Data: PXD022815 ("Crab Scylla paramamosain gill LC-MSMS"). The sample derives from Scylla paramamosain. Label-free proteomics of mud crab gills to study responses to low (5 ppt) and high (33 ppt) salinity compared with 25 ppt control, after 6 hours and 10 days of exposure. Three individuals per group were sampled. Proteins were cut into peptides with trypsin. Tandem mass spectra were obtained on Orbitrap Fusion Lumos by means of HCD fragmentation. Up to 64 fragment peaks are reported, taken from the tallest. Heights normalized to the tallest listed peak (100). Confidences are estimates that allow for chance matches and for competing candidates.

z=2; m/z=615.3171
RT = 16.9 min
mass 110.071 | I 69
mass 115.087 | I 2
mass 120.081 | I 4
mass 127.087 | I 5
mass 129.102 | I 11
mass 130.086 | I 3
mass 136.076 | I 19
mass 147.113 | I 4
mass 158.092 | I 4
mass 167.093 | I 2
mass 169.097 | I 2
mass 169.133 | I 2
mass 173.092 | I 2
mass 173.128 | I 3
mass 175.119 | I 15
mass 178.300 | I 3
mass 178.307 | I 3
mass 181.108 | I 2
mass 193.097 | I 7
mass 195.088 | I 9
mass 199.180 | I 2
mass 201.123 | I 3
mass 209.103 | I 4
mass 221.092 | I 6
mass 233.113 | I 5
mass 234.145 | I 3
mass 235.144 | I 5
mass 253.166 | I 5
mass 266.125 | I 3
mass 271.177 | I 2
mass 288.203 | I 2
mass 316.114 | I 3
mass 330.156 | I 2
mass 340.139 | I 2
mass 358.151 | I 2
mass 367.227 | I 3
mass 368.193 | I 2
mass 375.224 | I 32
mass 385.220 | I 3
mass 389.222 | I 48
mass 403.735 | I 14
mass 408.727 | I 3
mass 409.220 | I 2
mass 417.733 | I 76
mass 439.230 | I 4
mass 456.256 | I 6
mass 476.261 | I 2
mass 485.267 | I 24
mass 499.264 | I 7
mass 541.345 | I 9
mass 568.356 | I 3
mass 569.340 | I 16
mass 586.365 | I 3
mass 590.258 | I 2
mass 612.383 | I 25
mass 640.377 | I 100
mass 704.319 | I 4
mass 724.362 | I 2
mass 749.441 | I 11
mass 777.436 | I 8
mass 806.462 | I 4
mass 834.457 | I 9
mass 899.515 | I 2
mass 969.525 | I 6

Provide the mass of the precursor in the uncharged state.
From (m/z − 1.00728) × 2 we get 1228.620 Da.

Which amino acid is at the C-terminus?
D (aspartate).

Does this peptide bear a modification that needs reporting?
Modifications to report: none.

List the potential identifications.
{"IRDAIAHGYVD": "very high"}

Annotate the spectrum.
y2 233.11; y5 590.26; b3 385.22; b4 456.26; b5 569.34; b6 640.38; b7 777.44; b7(2+) 389.22; b8 834.46; b8(2+) 417.73; b9(2+) 499.26; b2-NH3 253.17; b3-NH3 368.19; b4-NH3 439.23; b8-H2O(2+) 408.73; b8-NH3(2+) 409.22; a5 541.35; a6 612.38; a7 749.44; a8 806.46; HG-CO internal 167.09; AH-CO internal 181.11; GY-CO internal 193.10; HG internal 195.09; AH internal 209.10; GY internal 221.09; AHG internal 266.13; HGY internal 358.15; Imm-H 110.07; Imm-Y 136.08

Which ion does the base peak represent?
It is b6 at m/z 640.377: the first 6 residues (IRDAIA), charge 1+.